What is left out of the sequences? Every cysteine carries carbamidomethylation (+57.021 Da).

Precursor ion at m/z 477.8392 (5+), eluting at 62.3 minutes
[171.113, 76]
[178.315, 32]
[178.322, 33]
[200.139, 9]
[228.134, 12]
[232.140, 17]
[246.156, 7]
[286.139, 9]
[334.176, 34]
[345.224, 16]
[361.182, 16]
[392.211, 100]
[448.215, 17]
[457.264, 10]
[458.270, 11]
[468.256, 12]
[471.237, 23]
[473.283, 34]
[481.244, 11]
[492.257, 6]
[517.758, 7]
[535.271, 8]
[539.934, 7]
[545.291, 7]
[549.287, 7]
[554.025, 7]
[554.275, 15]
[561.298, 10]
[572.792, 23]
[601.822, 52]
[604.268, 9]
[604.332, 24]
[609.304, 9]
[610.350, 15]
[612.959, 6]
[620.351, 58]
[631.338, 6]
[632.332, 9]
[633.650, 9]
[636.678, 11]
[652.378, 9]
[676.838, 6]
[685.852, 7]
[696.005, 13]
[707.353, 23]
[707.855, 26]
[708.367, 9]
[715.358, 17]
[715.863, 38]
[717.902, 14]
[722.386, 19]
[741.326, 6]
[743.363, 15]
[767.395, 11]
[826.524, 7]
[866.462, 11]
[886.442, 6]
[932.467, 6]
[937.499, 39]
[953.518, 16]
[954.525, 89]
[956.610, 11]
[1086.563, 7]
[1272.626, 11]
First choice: TAANNDHVNWLVQHSMLHAAR (50%)
Neutral mass: 2384.160 Da
Annotated peaks:
[171.113, 76] unknown
[178.315, 32] unknown
[178.322, 33] unknown
[200.139, 9] unknown
[228.134, 12] unknown
[232.140, 17] unknown
[246.156, 7] y(2)
[286.139, 9] unknown
[334.176, 34] unknown
[345.224, 16] unknown
[361.182, 16] unknown
[392.211, 100] unknown
[448.215, 17] unknown
[457.264, 10] unknown
[458.270, 11] unknown
[468.256, 12] unknown
[471.237, 23] unknown
[473.283, 34] unknown
[481.244, 11] unknown
[492.257, 6] unknown
[517.758, 7] z(9)(2+)
[535.271, 8] unknown
[539.934, 7] c(14)(3+)
[545.291, 7] unknown
[549.287, 7] z(14)(3+)
[554.025, 7] unknown
[554.275, 15] unknown
[561.298, 10] unknown
[572.792, 23] unknown
[601.822, 52] unknown
[604.268, 9] c(6)
[604.332, 24] unknown
[609.304, 9] unknown
[610.350, 15] unknown
[612.959, 6] unknown
[620.351, 58] unknown
[631.338, 6] unknown
[632.332, 9] unknown
[633.650, 9] unknown
[636.678, 11] unknown
[652.378, 9] unknown
[676.838, 6] c(12)(2+)
[685.852, 7] unknown
[696.005, 13] c(18)(3+)
[707.353, 23] unknown
[707.855, 26] unknown
[708.367, 9] unknown
[715.358, 17] unknown
[715.863, 38] unknown
[717.902, 14] unknown
[722.386, 19] unknown
[741.326, 6] c(7)
[743.363, 15] c(20)(3+)
[767.395, 11] y(7)-H2O
[826.524, 7] unknown
[866.462, 11] unknown
[886.442, 6] unknown
[932.467, 6] unknown
[937.499, 39] unknown
[953.518, 16] unknown
[954.525, 89] unknown
[956.610, 11] unknown
[1086.563, 7] unknown
[1272.626, 11] unknown
Further peaks fit a co-eluting peptide: AVYFQLGR [z=2] - 171.113 [b(2)], 232.140 [y(2)], 334.176 [b(3)], 345.224 [y(3)], 473.283 [y(4)], 481.244 [b(4)], 609.304 [b(5)], 620.351 [y(5)], 722.386 [b(6)]

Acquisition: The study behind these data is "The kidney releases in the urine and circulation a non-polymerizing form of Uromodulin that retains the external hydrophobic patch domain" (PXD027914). Sample conditions: organism: Homo sapiens; method: Orbitrap Fusion Lumos, trypsin digest, EThcD. enzyme=trypsin. Fragmentation was done with EThcD.